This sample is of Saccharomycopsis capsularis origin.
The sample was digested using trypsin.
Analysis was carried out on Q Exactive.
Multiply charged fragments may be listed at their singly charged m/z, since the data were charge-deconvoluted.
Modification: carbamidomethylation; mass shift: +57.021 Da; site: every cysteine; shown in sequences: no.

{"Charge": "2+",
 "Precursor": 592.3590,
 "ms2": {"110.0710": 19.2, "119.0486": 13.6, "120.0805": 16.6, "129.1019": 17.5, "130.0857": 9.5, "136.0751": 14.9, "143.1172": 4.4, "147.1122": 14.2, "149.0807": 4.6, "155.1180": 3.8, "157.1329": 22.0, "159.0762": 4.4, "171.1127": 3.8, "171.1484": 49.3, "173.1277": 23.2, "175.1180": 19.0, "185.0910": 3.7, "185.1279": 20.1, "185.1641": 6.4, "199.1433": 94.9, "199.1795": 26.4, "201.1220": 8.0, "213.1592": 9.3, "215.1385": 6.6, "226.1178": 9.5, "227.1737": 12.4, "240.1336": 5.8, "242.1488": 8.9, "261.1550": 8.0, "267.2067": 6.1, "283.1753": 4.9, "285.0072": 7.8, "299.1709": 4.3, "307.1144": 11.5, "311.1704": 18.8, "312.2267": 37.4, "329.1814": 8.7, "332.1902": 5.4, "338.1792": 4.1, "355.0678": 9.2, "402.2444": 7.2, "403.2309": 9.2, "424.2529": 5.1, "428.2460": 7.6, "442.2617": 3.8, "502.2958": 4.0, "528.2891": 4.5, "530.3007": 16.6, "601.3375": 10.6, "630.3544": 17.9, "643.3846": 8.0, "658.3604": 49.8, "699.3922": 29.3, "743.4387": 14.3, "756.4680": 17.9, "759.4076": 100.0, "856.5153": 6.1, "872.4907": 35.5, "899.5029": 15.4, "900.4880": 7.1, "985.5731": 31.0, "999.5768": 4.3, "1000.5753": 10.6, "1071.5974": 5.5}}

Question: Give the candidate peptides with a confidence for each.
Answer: {"VVLITGAGAGLGR": "almost certain, 99%"}

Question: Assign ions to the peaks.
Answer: y1 (175.1180) | y4 (402.2444) | y6 (530.3007) | y7 (601.3375) | y8 (658.3604) | y9 (759.4076) | y10 (872.4907) | y11 (985.5731) | b2 (199.1433) | b3 (312.2267) | a2 (171.1484) | int(GL-CO) (143.1172) | int(TG) (159.0762) | int(GL) (171.1127) | int(VL-CO) (185.1641) | int(LI-CO) (199.1795) | int(VL) (213.1592) | int(IT) (215.1385) | int(LI) (227.1737) | int(AGL) (242.1488) | int(GAGL) (299.1709)

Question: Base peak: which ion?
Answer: Peak at m/z 759.4076, assigned y9: the last 9 residues (TGAGAGLGR), charge 1+.

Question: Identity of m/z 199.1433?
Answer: For m/z 199.1433, the assignment is b2: the first 2 residues (VV), charge 1+.